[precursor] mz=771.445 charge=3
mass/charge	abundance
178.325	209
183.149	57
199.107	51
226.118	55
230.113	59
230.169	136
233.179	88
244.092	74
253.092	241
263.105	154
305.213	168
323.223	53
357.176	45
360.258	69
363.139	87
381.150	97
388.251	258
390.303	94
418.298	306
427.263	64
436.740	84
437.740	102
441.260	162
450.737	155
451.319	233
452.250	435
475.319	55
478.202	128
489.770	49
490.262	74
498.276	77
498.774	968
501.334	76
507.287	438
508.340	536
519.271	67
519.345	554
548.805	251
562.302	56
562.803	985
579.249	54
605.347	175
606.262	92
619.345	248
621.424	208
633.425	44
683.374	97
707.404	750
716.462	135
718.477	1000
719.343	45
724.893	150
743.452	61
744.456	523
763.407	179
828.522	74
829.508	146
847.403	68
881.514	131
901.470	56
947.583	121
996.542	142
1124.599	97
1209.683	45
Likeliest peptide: (+304.21)-LTPQHDQIQTQPLGK(+304.21)
Assignment confidence: near certain
PTMs: a TMTpro tag on the N-terminus and a TMTpro tag on K15
Monoisotopic mass: 2311.3145 Da
Intensity explained: 71%
Bonds covered: 12 of 14
Protein match: mRNA-decapping enzyme 1A (DCP1A, Q9NPI6)
Residues: 400-414
Precursor neutral mass: 2311.313 Da
Order not shown by the fragments: P3-Q4, T10-Q11
Fragment annotation:
ion	m/z
y1	451.319
y2	508.340
y3	621.424
y4	718.477
y6	947.583
b1	418.298
b2	519.345
b4	744.456
b5	881.514
b5^2+	441.260
b6	996.542
b6^2+	498.774
b7	1124.599
b7^2+	562.803
b8^2+	619.345
b9^2+	683.374
y5-NH3	829.508
y10-H2O^2+	707.404
b2-H2O	501.334
b6-H2O^2+	489.770
b6-NH3^2+	490.262
b10-H2O^2+	724.893
a1	390.303
a4	716.462
internal TP	199.107
internal PQ	226.118
internal QT	230.113
internal DQ	244.092
internal HD	253.092
internal DQI	357.176
internal QHD	381.150
internal PQHD	478.202
internal PQHDQ	606.262
internal PQHDQI	719.343
whole tag	305.213

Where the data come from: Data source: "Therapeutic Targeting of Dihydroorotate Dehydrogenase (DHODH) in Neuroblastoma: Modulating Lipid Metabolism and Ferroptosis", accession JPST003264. Sample from Homo sapiens. The sample: strain: SK-N-BE(2)C; material: cells; medium: DMEM with 10% fetal bovine serum; mixed conditions: Regorafenib vs DMSO vehicle, DHODH shRNA knockdown vs LacZ control; fraction: fraction 7. The digesting enzyme was trypsin. Spectra from Orbitrap Fusion Lumos, fragmentation method HCD.